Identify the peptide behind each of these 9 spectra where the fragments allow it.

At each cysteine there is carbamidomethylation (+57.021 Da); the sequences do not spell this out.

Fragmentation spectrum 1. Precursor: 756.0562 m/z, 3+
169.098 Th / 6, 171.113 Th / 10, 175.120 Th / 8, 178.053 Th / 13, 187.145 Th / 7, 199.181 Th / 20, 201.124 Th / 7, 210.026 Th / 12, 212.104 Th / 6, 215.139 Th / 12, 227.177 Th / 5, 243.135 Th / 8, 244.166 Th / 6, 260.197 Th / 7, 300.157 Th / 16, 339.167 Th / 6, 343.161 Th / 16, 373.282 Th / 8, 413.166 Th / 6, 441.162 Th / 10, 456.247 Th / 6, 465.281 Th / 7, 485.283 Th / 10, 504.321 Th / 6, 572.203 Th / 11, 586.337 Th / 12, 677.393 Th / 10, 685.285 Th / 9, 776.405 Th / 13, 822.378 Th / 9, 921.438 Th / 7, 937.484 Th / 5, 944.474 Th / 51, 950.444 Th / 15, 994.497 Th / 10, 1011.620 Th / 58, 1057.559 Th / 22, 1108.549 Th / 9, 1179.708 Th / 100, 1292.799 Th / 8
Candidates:
1. GGLSTRGFGSGLIAACDCLLLK - 35%
Assigned peaks:
260.197	y(2)
373.282	y(3)
187.145	y(3)^2
776.405	b(8)

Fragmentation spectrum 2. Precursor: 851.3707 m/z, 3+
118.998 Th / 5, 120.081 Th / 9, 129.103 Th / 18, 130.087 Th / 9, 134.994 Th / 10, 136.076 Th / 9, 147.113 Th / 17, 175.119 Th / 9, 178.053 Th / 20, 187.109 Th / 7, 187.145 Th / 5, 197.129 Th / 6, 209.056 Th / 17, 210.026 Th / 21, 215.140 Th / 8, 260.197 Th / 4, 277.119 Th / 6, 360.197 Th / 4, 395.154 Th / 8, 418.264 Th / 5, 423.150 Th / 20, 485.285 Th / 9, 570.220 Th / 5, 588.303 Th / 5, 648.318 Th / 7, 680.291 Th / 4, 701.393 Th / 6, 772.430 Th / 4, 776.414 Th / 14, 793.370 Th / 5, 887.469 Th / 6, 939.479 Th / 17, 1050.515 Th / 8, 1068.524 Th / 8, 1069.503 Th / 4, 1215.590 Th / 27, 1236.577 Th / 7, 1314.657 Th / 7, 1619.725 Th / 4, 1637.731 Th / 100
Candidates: no confident match

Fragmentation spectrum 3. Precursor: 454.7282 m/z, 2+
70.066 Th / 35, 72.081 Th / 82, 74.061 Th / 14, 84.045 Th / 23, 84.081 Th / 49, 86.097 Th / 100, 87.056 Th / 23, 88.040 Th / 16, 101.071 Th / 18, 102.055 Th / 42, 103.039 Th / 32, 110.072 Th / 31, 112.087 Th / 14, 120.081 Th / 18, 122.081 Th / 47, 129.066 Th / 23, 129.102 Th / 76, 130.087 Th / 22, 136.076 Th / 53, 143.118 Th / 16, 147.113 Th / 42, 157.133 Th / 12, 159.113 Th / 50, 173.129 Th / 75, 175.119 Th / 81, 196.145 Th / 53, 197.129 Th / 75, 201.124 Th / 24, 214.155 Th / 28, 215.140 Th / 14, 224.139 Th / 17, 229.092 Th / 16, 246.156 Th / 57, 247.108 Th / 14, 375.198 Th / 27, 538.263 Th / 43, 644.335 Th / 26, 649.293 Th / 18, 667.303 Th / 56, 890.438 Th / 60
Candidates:
1. QIEYEAR - 95%
Modified residues: none
Molecular formula: C39H61N11O14
Precursor mass error: +2.1 ppm
Bonds covered: 5 of 6
Assigned peaks:
175.119	y(1)
246.156	y(2)
375.198	y(3)
538.263	y(4)
667.303	y(5)
649.293	y(5)-H2O
224.139	b(2)-H2O
101.071	a(1)
214.155	a(2)
84.045	Imm-E-H2O
86.097	Imm-L/I
102.055	Imm-E
112.087	Imm-R-NH3
136.076	Imm-Y

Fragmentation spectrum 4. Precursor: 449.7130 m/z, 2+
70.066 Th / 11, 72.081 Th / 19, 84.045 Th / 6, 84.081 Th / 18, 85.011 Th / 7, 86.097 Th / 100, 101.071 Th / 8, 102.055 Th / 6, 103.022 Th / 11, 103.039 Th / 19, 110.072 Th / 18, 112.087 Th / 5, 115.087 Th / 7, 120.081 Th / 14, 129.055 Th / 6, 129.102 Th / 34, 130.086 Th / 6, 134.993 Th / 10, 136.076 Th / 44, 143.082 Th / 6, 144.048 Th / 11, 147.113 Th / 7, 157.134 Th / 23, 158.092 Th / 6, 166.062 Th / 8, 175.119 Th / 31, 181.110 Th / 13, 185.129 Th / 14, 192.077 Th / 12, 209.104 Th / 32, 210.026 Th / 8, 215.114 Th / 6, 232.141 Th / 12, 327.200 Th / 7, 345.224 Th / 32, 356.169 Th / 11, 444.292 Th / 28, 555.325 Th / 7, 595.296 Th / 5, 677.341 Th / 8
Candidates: not identified

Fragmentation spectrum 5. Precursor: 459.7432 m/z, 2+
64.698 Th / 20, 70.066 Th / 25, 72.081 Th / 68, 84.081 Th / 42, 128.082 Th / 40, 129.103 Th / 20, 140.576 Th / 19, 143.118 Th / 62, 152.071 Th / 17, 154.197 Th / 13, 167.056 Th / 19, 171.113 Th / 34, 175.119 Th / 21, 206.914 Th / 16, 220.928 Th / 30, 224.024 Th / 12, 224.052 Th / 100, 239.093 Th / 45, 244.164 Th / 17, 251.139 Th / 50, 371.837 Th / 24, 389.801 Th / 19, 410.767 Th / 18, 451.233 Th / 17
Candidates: no reliable match

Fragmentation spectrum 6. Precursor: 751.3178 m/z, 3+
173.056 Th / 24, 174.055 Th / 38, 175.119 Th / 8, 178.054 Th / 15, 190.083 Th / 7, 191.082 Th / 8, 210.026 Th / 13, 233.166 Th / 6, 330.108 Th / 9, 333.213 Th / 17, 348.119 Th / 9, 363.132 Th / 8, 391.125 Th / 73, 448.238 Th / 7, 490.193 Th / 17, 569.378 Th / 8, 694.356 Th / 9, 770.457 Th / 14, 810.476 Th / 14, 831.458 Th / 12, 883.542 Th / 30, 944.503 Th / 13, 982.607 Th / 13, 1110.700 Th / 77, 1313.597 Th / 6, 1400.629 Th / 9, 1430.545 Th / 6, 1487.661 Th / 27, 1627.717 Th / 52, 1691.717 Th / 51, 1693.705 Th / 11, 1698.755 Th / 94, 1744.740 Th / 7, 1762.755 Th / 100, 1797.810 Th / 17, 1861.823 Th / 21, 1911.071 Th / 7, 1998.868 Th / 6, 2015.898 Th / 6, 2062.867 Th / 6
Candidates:
1. DDPPEAAWSRASSSCGGGSSDR - 40%
Assigned peaks:
175.119	y(1)
1627.717	y(16)
1698.755	y(17)

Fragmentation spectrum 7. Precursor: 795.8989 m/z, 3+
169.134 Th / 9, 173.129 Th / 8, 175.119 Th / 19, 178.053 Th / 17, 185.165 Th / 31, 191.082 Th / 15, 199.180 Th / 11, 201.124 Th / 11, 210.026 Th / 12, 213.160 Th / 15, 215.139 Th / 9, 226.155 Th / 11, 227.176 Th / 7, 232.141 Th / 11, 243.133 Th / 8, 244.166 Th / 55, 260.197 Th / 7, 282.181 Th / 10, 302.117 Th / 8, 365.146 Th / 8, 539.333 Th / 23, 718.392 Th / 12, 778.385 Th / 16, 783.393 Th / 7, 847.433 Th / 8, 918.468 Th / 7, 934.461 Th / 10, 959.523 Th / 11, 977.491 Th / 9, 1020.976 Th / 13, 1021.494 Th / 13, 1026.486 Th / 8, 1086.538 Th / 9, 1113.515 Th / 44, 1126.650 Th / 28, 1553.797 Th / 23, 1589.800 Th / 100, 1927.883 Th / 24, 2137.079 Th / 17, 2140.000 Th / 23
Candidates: unknown

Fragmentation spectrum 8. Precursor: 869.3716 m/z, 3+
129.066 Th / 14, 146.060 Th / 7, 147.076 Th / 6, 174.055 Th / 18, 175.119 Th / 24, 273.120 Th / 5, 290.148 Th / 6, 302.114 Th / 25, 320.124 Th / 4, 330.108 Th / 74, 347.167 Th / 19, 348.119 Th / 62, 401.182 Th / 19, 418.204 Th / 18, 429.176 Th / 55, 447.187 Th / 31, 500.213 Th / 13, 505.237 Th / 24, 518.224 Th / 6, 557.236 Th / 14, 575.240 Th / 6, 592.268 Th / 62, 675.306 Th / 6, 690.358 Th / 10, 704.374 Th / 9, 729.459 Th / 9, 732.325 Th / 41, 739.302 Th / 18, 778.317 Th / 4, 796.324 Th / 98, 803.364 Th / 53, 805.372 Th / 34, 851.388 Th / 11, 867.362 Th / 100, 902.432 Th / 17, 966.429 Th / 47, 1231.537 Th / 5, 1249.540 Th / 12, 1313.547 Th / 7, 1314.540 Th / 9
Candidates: unassigned

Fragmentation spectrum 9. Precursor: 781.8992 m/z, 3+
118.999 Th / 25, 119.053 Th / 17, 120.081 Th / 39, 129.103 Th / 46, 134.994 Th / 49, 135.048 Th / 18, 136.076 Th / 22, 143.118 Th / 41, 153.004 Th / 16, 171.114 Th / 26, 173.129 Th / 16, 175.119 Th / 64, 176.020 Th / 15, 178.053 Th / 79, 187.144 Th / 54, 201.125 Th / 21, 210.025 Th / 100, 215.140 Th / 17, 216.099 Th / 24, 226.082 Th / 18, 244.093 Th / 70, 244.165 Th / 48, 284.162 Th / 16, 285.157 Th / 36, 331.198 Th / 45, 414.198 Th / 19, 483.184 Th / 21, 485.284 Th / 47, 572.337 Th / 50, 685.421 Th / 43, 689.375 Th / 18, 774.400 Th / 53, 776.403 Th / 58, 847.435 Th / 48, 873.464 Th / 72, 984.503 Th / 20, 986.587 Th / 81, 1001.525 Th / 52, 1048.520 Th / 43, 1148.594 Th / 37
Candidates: no peptide assigned

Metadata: Species listed for the study: Chlamydomonas reinhardtii and Saccharomyces cerevisiae. The study asks how the ER membrane protein Ema19 affects the fate of mitochondrial precursor proteins that fail to be imported in yeast. For digestion, trypsin was used. Spectrometer: Q Exactive HF. The software merged each recognised isotope cluster into one peak at charge 1.